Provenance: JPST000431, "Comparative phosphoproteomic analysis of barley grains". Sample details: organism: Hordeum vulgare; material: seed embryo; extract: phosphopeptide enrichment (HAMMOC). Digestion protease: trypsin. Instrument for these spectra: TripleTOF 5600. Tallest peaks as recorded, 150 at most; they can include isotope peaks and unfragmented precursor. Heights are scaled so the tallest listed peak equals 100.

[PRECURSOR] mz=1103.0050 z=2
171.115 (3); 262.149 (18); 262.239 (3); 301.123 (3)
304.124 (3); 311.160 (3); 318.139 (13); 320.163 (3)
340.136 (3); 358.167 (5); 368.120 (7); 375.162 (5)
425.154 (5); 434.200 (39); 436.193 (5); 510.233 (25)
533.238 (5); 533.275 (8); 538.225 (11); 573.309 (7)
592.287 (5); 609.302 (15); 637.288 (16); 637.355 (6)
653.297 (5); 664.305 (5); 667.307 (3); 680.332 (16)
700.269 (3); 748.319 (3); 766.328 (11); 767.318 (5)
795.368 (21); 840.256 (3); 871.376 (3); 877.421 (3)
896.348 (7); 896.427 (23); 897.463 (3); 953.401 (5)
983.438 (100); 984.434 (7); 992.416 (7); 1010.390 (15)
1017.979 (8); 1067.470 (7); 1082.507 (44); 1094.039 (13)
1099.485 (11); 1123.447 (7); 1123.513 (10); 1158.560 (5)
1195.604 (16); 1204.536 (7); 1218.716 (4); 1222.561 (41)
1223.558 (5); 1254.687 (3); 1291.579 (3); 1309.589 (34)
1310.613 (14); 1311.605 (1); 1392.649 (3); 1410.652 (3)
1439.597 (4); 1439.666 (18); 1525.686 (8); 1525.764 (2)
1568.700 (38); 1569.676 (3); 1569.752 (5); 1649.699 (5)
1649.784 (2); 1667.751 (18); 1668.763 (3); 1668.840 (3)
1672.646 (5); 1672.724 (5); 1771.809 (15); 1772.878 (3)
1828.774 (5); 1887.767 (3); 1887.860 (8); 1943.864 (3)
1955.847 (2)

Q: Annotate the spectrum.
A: 262.149 (y2 +SR), 434.200 (y4 +GD), 533.275 (y5 +V), 680.332 (y6 +F), 795.368 (y7 +D), 896.427 (y8 +T), 983.438 (y9 +S), 1082.507 (y10 +V), 1195.604 (y11 +L), 1310.613 (y12 +D), 1439.666 (y13 +E), 1568.700 (y14 +E), 1667.751 (y15 +V), 1887.860 (y17 +GY), 171.115 (b2 +GI), 375.162 (b4 +M[Oxidation]G), 538.225 (b5 +Y), 637.288 (b6 +V), 766.328 (b7 +E), 1123.513 (b10 +EDL), 1222.561 (b11 +V), 1309.589 (b12 +S), 1410.652 (b13 +T), 1525.686 (b14 +D), 1672.724 (b15 +F), 1771.809 (b16 +V), 1943.864 (b18 +GD), 533.238 (y10-NH3 2+), 1649.784 (y15-H2O), 748.319 (b7-H2O), 992.416 (b9-H2O), 1158.560 (b11-CH4SO), 1204.536 (b11-H2O), 1291.579 (b12-H2O), 1392.649 (b13-H2O), 609.302 (a6), 984.434 (y9 isotope), 1223.558 (b11 isotope), 1668.763 (y15 isotope)

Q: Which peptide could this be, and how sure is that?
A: {"GIM[Oxidation]GYVEEDLVSTDFVGDSR": "very strong"}

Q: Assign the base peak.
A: The peak at m/z 983.438 belongs to y9, i.e. the last 9 residues (STDFVGDSR), charge 1+.

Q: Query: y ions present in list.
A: y2, y4, y5, y6, y7, y8, y9, y10, y11, y12, y13, y14, y15 and y17.